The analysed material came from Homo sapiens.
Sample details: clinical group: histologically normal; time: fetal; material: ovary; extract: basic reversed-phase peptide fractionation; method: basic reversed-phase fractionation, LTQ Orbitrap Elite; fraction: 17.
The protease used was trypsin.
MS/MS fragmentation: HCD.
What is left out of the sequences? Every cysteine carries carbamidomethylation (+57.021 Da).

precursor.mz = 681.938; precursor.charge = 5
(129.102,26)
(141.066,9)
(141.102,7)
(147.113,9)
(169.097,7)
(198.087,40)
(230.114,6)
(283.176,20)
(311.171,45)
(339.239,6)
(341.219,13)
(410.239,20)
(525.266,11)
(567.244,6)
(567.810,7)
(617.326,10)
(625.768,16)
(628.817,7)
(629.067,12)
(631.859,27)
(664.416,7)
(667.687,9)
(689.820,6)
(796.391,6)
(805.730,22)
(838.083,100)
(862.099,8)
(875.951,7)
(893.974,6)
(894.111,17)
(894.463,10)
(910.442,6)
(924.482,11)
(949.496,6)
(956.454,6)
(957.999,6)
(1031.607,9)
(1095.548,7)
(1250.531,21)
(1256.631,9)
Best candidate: (+43.01)-PGLVDSNPAPPESQEKKPLKPCCACPETKK (prob. 90%)
Modifications: carbamylation on the N-terminus; Elemental formula: C144H237N41O48S3; Calculated mass: 3404.6527 Da; Measured neutral mass: 3404.654 Da; Order not shown by the fragments: S6-N7, P8-A9, P11-L19, P21-K29
Labelled peaks: 129.102 is y(1)-H2O, 141.066 is b(1), 141.102 is int PA-CO, 147.113 is y(1), 169.097 is int PA, 198.087 is b(2), 283.176 is a(3), 311.171 is b(3), 339.239 is int KPL, 410.239 is b(4), 525.266 is b(5), 625.768 is y(10)++, 689.820 is y(11)++, 805.730 is y(20)+++, 838.083 is y(21)+++, 894.111 is y(23)+++, 1250.531 is y(10), 1256.631 is y(21)++